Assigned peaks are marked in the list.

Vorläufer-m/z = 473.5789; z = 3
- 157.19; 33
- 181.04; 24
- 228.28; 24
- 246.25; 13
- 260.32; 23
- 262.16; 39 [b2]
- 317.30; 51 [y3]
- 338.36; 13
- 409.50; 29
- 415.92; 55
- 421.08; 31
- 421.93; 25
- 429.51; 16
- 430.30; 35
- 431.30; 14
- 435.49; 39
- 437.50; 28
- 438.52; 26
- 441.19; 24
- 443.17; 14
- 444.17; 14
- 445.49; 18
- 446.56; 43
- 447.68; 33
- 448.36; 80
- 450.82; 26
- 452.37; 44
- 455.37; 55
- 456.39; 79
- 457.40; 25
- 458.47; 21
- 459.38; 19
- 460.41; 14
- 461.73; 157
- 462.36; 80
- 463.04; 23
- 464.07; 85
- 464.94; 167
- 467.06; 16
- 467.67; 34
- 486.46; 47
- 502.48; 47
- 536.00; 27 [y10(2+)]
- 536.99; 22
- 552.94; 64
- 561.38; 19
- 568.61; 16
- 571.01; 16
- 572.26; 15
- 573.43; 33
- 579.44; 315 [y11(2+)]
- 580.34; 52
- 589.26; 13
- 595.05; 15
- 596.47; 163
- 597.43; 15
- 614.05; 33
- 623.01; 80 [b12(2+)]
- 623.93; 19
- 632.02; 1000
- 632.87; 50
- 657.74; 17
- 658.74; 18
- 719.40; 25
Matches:
1) NM[+15.9949]SVKPANLMAAR - confident, 99%
Modifications: oxidation on M2
Calculated monoisotopic mass: 1417.7170 Da
Precursor mass error: -1.5 ppm
Backbone bonds with an ion: 4 of 12
From protein: Mitochondrial carrier-like protein 2 (CGI_10005407, K1RP69)
Protein positions: 240-252
Organism: Magallana gigas
Measured neutral mass: 1417.715 Da
Order not shown by the fragments: N1-M2, V4-M10

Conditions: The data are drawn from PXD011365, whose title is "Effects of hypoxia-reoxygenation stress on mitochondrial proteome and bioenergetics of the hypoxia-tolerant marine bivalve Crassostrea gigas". The biological material was derived from Magallana gigas. Recorded for this sample: material: gill mitochondria; extract: phosphoprotein-enriched mitochondrial proteins. Proteins were digested with trypsin. Fragment masses are of low resolution, good to about 0.5 m/z.